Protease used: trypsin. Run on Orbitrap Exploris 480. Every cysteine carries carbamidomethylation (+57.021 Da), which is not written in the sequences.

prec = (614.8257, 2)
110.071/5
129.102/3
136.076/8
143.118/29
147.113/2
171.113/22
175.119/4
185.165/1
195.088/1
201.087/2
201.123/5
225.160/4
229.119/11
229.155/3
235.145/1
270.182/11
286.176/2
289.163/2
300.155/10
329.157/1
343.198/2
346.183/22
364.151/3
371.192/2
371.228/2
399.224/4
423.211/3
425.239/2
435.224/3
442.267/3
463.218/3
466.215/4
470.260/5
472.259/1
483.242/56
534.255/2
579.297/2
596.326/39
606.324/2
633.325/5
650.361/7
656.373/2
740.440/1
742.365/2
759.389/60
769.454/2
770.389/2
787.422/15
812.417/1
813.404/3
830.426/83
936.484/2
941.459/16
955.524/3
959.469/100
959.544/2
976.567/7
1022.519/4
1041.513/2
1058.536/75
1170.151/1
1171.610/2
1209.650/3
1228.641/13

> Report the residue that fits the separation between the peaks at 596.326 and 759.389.
The residue matching the gap of 163.063 is tyrosine (Y), residue mass 163.063.

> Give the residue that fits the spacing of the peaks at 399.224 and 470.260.
Gap of 71.036 observed, consistent with residue mass 71.037 for alanine (A).

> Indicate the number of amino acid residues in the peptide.
12 residues in total.

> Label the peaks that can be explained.
ion	m/z
y1 +R	175.119
y3 +GG	289.163
y4 +G	346.183
y5 +H	483.242
y6 +I	596.326
y7 +Y	759.389
y8 +A	830.426
y9 +E	959.469
y10 +V	1058.536
b2 +GI	171.113
b3 +V	270.182
b4 +E	399.224
b5 +A	470.260
b6 +Y	633.325
y4-NH3	329.157
y5-NH3	466.215
y6-NH3	579.297
y7-NH3	742.365
y8-NH3	813.404
y9-H2O	941.459
y10-NH3	1041.513
a2	143.118
a4	371.228
a5	442.267
precursor	1228.641
HG internal	195.088
EA internal	201.087
VE-CO internal	201.123
VE internal	229.119
VEA internal	300.155
EAY internal	364.151
VEAY internal	463.218
immonium H	110.071
immonium Y	136.076

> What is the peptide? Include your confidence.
{"GIVEAYIHGGGR": "secure"}

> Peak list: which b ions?
b2, b3, b4, b5 and b6.

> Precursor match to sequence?
With a calculated m/z of 614.8253, the error comes to +0.7 ppm.